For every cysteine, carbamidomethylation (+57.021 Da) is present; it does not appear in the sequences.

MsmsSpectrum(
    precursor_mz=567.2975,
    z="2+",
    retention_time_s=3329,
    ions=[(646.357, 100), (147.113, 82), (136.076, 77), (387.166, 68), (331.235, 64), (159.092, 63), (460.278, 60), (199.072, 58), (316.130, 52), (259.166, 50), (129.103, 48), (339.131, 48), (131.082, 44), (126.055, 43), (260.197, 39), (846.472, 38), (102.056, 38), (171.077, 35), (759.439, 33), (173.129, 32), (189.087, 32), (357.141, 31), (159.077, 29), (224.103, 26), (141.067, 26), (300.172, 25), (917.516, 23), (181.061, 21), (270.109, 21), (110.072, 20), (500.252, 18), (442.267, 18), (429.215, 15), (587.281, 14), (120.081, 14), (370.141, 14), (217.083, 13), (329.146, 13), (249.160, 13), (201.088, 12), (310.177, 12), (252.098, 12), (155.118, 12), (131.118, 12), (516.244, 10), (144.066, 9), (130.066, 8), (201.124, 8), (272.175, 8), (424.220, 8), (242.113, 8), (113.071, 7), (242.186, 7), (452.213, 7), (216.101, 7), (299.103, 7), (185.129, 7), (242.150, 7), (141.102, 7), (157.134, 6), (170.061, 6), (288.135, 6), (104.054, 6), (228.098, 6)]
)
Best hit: ESASLWEALK - 0.99
Mods: none | Molecular formula: C51H80N12O17 | Calculated mass: 1132.5764 Da | Precursor error: +3.5 ppm | Explained intensity: 68% | Precursor neutral mass: 1132.580 Da | Order not fixed by the main ion series: E1-S2
Marked peaks: 102.056 a1 | 129.103 y1-18 | 131.082 SA-28 internal | 141.067 SA-18 internal | 147.113 y1 | 157.134 AL-28 internal | 159.077 SA internal | 159.092 immonium W | 173.129 SL-28 internal | 185.129 AL internal | 189.087 a2 | 199.072 b2-18 | 201.088 EA internal | 201.124 SL internal | 217.083 b2 | 242.186 y2-18 | 260.197 y2 | 270.109 b3-18 | 272.175 LW-28 internal | 288.135 WE-28 internal | 300.172 LW internal | 316.130 WE internal | 331.235 y3 | 357.141 b4-18 | 387.166 WEA internal | 429.215 LWE internal | 442.267 y4-18 | 460.278 y4 | 500.252 LWEA internal | 516.244 SLWE internal | 646.357 y5 | 759.439 y6 | 846.472 y7 | 917.516 y8

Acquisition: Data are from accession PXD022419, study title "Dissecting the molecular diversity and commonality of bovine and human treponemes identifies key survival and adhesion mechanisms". The sample: material: cell pellet. The digestion used trypsin. The measurements were made on Q Exactive.